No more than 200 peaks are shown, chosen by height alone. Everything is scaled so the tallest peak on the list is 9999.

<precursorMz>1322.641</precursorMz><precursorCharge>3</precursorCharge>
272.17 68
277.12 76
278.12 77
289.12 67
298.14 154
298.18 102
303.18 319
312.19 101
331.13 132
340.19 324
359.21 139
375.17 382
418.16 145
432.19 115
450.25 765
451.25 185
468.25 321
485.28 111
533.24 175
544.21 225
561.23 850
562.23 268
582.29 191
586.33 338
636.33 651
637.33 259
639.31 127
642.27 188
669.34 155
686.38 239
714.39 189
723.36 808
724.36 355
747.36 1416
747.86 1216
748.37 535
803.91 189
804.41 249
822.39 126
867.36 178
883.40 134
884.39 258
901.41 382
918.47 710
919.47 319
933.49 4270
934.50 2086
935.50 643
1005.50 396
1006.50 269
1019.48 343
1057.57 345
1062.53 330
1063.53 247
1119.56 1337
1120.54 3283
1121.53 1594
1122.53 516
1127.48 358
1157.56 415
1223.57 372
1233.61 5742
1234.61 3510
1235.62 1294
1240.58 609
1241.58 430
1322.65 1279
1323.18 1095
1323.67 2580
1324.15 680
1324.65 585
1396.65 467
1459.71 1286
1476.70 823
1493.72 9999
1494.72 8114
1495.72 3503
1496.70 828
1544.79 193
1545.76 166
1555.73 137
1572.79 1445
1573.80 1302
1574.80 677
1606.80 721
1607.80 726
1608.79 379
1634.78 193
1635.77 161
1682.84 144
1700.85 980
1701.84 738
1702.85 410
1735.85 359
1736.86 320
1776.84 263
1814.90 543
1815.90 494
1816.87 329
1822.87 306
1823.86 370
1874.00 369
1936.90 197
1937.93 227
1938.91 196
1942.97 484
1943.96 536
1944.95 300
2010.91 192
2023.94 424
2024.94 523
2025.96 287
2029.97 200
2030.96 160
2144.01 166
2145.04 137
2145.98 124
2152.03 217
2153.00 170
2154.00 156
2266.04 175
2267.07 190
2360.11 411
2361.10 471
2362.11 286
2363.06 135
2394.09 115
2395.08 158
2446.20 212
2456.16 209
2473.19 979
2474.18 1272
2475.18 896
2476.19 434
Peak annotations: 289.12 = SNS internal, 298.18 = b3-H2O, 303.18 = y2, 331.13 = NSE internal, 340.19 = LPE internal, 375.17 = PYN internal, 418.16 = SNSE internal, 432.19 = PYNG internal, 450.25 = y3, 451.25 = y3 isotope, 468.25 = PEIQ internal, 561.23 = PYNGE internal, 562.23 = PYNGE internal isotope, 636.33 = y4, 637.33 = y4 isotope, 639.31 = PEIQNG internal, 686.38 = b6, 723.36 = y5, 724.36 = y5 isotope, 747.36 = y12++, 747.86 = y12++ isotope, 748.37 = y12++ 2nd isotope, 803.91 = y13++, 804.41 = y13++ isotope, 918.47 = b8, 919.47 = b8 isotope, 933.49 = y7, 934.50 = y7 isotope, 935.50 = y7 2nd isotope, 1005.50 = b9, 1006.50 = b9 isotope, 1062.53 = y8, 1063.53 = y8 isotope, 1119.56 = y9, 1120.54 = b10, 1121.53 = b10 isotope, 1122.53 = b10 2nd isotope, 1233.61 = b11, 1234.61 = b11 isotope, 1235.62 = b11 2nd isotope, 1396.65 = y11, 1459.71 = b13, 1476.70 = y12-NH3, 1493.72 = y12, 1494.72 = y12 isotope, 1495.72 = y12 2nd isotope, 1572.79 = b14, 1573.80 = b14 isotope, 1574.80 = b14 2nd isotope, 1606.80 = y13, 1607.80 = y13 isotope, 1608.79 = y13 2nd isotope, 1682.84 = b15-H2O, 1700.85 = b15, 1735.85 = y14, 1736.86 = y14 isotope, 1814.90 = b16, 1815.90 = b16 isotope, 1816.87 = y32-H2O++, 1822.87 = y15, 1823.86 = y15 isotope, 1936.90 = y16, 1942.97 = b18, 2023.94 = y17, 2024.94 = y17 isotope, 2025.96 = y17 2nd isotope, 2029.97 = b19, 2030.96 = b19 isotope, 2144.01 = b20, 2152.03 = y19, 2266.04 = y20, 2360.11 = b22, 2361.10 = b22 isotope, 2362.11 = b22 2nd isotope, 2394.09 = y21, 2395.08 = y21 isotope, 2456.16 = b23-NH3, 2473.19 = b23, 2474.18 = b23 isotope, 2475.18 = b23 2nd isotope, 2476.19 = b23 3rd isotope
Best match: TITVRDTMSDLPEIQNGASNSEIPYNGEPLSWFQR, 0.95
Molecular formula: C172H265N47O59S
Theoretical neutral mass: 3964.8901 Da
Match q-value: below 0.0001
Measured neutral mass: 3964.901 Da
Order not shown by the fragments: T1-D6, T7-M8, P12-E13, G17-A18, Y25-N26, P29-L30, Q34-R35

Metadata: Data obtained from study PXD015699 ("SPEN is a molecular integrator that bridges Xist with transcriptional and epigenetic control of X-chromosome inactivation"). Sample species: Mus musculus. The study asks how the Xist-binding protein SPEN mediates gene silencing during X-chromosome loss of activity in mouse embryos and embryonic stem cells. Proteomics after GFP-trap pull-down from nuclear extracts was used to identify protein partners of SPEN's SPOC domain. Conditions of this sample: material: nuclear extract; extract: GFP-trap immunoprecipitate. Proteins were subjected to digestion with trypsin. These are HCD spectra acquired on Q Exactive HF-X.